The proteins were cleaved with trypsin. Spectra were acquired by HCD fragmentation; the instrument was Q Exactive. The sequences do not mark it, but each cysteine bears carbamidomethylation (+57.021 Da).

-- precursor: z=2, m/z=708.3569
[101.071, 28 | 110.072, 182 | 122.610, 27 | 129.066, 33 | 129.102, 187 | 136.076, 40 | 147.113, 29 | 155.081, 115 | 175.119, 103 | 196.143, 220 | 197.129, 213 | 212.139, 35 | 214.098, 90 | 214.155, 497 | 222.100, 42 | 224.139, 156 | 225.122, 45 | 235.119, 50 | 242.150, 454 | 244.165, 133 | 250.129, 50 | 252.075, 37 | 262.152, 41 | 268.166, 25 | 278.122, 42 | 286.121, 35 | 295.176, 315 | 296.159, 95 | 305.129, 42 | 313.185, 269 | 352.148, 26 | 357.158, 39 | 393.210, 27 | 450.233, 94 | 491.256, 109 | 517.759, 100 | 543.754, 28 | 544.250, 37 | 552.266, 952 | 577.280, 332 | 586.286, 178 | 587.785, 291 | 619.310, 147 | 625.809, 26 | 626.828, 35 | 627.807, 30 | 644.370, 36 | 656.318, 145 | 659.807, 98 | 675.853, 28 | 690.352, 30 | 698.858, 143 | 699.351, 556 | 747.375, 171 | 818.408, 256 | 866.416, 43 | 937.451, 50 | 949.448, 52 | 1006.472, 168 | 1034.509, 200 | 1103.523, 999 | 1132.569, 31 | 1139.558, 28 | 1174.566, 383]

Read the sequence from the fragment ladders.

Precursor: m/z 708.3569; charge: 2+; neutral mass: 1414.699 Da.

y series | from C-terminus | start H2O + H+ (19.018):
y1 175.119: +156.101 = R
y2 262.152: +87.033 = S
y4 491.256: +229.104 = a gap, perhaps Q + T
y5 619.310: +128.054 = Q
y6 747.375: +128.065 = Q
y7 818.408: +71.033 = A
y8 949.448: +131.040 = M
y9 1006.472: +57.024 = G
y10 1103.523: +97.051 = P
y11 1174.566: +71.043 = A
The whole peptide (MH+) lies 241.14 above the last y ion, matching a gap, perhaps L/I + Q

b series | from N-terminus | start H+ (1.007):
b2 242.150: +241.143 = a gap, perhaps L/I + Q
b3 313.185: +71.035 = A

Together the steps give {241.143}APGMAQQ{229.104}SR, with each open stretch written as its mass.

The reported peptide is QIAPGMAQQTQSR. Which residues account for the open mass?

Gap 241.143 -> QI (241.143)
Gap 229.104 -> TQ (229.106)
Whole peptide: calculated 1414.699 Da, measured 1414.699.

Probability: 99%
Ion assignments: 175.119 is y1 | 262.152 is y2 | 491.256 is y4 | 619.310 is y5 | 747.375 is y6 | 818.408 is y7 | 949.448 is y8 | 1006.472 is y9 | 1103.523 is y10 | 552.266 is y10^2 | 1174.566 is y11 | 587.785 is y11^2 | 242.150 is b2 | 313.185 is b3 | 543.754 is y10-NH3^2 | 224.139 is b2-H2O | 225.122 is b2-NH3 | 295.176 is b3-H2O | 296.159 is b3-NH3 | 393.210 is b4-NH3 | 450.233 is b5-NH3 | 101.071 is a1 | 214.155 is a2 | 699.351 is parent-H2O^2 | 155.081 is int. PG | 286.121 is int. PGM | 357.158 is int. APGM